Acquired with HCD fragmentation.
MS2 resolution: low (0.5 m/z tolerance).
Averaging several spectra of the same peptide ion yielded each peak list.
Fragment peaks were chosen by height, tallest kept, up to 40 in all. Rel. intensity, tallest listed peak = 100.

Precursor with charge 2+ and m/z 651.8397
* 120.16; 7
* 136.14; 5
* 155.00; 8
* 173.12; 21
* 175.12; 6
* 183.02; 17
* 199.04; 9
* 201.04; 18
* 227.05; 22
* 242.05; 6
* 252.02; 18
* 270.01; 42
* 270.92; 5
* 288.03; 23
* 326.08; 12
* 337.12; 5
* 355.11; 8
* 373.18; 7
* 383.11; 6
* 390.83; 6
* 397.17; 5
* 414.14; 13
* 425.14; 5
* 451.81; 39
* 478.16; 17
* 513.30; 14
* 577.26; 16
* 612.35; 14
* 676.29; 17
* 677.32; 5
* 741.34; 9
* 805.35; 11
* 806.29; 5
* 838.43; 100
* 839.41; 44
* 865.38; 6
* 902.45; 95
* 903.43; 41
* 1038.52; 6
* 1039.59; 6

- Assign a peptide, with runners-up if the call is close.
  EASLPEVVGVM(+15.99)R
Estimated confidence: near certain
Close rivals: none found

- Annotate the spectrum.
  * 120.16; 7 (?)
* 136.14; 5 (?)
* 155.00; 8 (?)
* 173.12; 21 (a2)
* 175.12; 6 (y1)
* 183.02; 17 (b2-H2O)
* 199.04; 9 (?)
* 201.04; 18 (b2)
* 227.05; 22 (?)
* 242.05; 6 (?)
* 252.02; 18 (?)
* 270.01; 42 (b3-H2O)
* 270.92; 5 (?)
* 288.03; 23 (b3)
* 326.08; 12 (?)
* 337.12; 5 (?)
* 355.11; 8 (?)
* 373.18; 7 (a4)
* 383.11; 6 (b4-H2O)
* 390.83; 6 (?)
* 397.17; 5 (?)
* 414.14; 13 (?)
* 425.14; 5 (?)
* 451.81; 39 (y8²⁺)
* 478.16; 17 (y4)
* 513.30; 14 (?)
* 577.26; 16 (y5)
* 612.35; 14 (?)
* 676.29; 17 (y6)
* 677.32; 5 (y6 isotope)
* 741.34; 9 (?)
* 805.35; 11 (y7)
* 806.29; 5 (y7 isotope)
* 838.43; 100 (?)
* 839.41; 44 (?)
* 865.38; 6 (b9-NH3)
* 902.45; 95 (y8)
* 903.43; 41 (y8 isotope)
* 1038.52; 6 (?)
* 1039.59; 6 (?)

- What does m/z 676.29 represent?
  Ion y6 is the peak at m/z 676.29: the last 6 residues (VVGVMR), charge 1+.

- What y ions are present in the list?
  y1, y4, y5, y6, y7 and y8.

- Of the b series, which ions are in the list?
  b2 and b3.